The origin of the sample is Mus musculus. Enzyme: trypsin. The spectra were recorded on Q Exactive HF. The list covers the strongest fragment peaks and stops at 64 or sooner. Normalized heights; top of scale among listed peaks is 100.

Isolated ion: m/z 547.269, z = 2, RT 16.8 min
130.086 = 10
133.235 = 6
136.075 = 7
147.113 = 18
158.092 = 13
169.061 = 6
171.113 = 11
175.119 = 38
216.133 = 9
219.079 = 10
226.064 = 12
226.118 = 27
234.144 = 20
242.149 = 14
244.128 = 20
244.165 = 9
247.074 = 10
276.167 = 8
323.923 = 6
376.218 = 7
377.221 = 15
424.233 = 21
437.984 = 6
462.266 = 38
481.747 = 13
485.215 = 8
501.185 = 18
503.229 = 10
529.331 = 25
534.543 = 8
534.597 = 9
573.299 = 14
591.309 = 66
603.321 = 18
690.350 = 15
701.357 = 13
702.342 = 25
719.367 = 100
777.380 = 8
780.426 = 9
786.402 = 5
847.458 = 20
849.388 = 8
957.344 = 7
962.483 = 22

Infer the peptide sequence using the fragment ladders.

The neutral mass of the precursor (m/z 547.269, 2+) is 1092.523 Da.

y series, read from the C-terminus, starting from water plus a proton (19.018):
y1 175.119: +156.101 = R
y2 276.167: +101.048 = T
y(n) 462.266: +186.099 = tentatively W, or S + V, order unknown
y(n) 591.309: +129.043 = E
y(n) 719.367: +128.058 = Q
y(n) 847.458: +128.091 = K
y(n) 962.483: +115.025 = D
Delta mass, final y ion to intact peptide (MH+): 131.05 = M

b-ion series, N-terminus onward, starting at 1.007 (a proton):
b2 247.074: +246.067 = tentatively D + M, order unknown
b4 503.229: +256.155 = tentatively K + Q, order unknown

Putting the steps together: MDKQE{186.099}TR. This is not a full sequence.

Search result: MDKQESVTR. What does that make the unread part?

186.099: SV, 186.100 by calculation
Its calculated mass is 1092.523 Da, and the precursor gives 1092.523.

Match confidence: 0.99
Marked peaks:
ion	m/z
y1-17	158.09
y1	175.12
int DK-28	216.13
a2	219.08
int DK	244.13
b2	247.07
y2	276.17
y7^2	424.23
y4	462.27
y8^2	481.75
b4-18	485.22
b4	503.23
y5-18	573.30
y5	591.31
y6-18	701.36
y6-17	702.34
y6	719.37
y7	847.46
y8	962.48